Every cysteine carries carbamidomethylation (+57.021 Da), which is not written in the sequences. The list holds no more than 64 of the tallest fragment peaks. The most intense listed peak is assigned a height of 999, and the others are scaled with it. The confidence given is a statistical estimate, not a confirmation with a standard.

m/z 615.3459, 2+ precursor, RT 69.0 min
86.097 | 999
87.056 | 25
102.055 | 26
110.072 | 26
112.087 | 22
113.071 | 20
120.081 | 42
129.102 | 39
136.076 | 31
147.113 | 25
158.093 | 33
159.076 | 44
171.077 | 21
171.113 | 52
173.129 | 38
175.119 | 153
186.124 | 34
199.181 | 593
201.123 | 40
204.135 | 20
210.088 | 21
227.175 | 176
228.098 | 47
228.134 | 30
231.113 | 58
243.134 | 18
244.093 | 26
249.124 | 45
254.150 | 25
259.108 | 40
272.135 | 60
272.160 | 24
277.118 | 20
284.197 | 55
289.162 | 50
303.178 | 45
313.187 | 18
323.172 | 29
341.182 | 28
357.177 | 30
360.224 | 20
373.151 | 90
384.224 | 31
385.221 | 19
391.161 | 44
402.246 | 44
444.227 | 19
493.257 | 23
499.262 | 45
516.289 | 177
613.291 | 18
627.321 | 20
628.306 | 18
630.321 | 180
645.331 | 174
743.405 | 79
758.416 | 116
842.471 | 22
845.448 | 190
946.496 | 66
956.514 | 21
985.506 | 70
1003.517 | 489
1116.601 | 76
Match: ILGTSLENLNR (confidence 99%)
PTMs: none
Molecular formula: C52H92N16O18
Explained intensity: 79%
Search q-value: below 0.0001
Measured neutral mass: 1228.677 Da
Residues whose order the peaks leave open: none
What each peak is: Imm-L/I (86.097); Imm-N (87.056); Imm-E (102.055); Imm-R-17 (112.087); y(1)-17 (158.093); int GT (159.076); int LG (171.113); int SL-28 (173.129); y(1) (175.119); a(2) (199.181); int SL (201.123); b(2) (227.175); int NL (228.134); int LE (243.134); int EN (244.093); int LGT-18 (254.150); y(2)-17 (272.135); int LGT (272.160); b(3) (284.197); y(2) (289.162); y(5)^2+ (323.172); int LEN (357.177); y(3)-17 (385.221); y(3) (402.246); y(9)-18^2+ (493.257); y(4)-17 (499.262); y(4) (516.289); y(5)-18 (627.321); y(5)-17 (628.306); y(5) (645.331); y(6) (758.416); y(7) (845.448); y(8) (946.496); y(9)-18 (985.506); y(9) (1003.517); y(10) (1116.601)

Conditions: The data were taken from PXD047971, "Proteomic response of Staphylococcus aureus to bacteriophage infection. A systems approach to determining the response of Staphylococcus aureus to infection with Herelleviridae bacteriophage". Sample source (organism): Staphylococcus aureus. Sample conditions: strain: SA191REV (sequence type 239); material: cells; medium: LB. Peptides were generated by digestion with trypsin. Instrument used: Q Exactive HF.